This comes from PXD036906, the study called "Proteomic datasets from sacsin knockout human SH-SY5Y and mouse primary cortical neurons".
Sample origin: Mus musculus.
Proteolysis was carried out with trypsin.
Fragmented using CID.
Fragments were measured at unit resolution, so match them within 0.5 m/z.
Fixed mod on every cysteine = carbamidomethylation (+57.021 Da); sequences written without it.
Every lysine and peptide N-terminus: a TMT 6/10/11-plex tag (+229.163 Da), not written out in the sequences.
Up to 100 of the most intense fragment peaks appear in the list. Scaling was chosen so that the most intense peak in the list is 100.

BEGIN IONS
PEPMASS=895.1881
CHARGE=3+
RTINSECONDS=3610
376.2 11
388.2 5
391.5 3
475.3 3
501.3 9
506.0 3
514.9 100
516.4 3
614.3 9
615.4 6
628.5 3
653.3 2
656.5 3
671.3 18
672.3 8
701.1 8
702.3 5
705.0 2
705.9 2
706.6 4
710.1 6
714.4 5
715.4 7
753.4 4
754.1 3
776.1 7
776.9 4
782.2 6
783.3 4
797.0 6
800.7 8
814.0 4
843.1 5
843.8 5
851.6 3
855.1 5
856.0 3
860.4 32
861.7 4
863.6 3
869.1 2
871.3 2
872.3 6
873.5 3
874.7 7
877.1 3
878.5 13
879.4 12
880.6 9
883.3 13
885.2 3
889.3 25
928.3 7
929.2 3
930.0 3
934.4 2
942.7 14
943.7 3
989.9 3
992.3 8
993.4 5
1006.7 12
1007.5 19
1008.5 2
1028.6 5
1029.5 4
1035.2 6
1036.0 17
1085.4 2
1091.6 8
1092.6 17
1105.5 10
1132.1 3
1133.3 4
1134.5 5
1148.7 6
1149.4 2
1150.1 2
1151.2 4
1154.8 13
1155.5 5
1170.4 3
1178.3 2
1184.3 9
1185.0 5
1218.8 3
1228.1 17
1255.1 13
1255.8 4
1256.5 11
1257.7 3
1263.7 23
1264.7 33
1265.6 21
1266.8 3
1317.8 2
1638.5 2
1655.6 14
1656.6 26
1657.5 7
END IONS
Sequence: SALLSVQYSSTSSDKPVVK, probability 99%
Formula: C111[13C]12H206N25[15N]3O37; Theoretical neutral mass: 2682.5412 Da; Mass error: +0.5 ppm; Matched intensity: 43%; Bonds covered: 14 of 18; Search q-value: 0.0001; Protein's organism: Mus musculus; Precursor neutral mass: 2682.542 Da; Order not shown by the fragments: S5-V6, S12-D14, P16-V17
Fragment matches: 376.2 is y1, 475.3 is y2, 671.3 is y4, 1028.6 is y5, 514.9 is y5^2+, 1317.8 is y8, 710.1 is y9^2+, 753.4 is y10^2+, 797.0 is y11^2+, 878.5 is y12^2+, 942.7 is y13^2+, 1036.0 is y15^2+, 1092.6 is y16^2+, 1148.7 is y17^2+, 1184.3 is y18^2+, 388.2 is b2, 501.3 is b3, 614.3 is b4, 1091.6 is b8, 1655.6 is b14, 1007.5 is b15^2+, 1105.5 is b17^2+, 1154.8 is b18^2+, 889.3 is p-H2O^3+, 672.3 is y4 iso1, 1029.5 is y5 iso1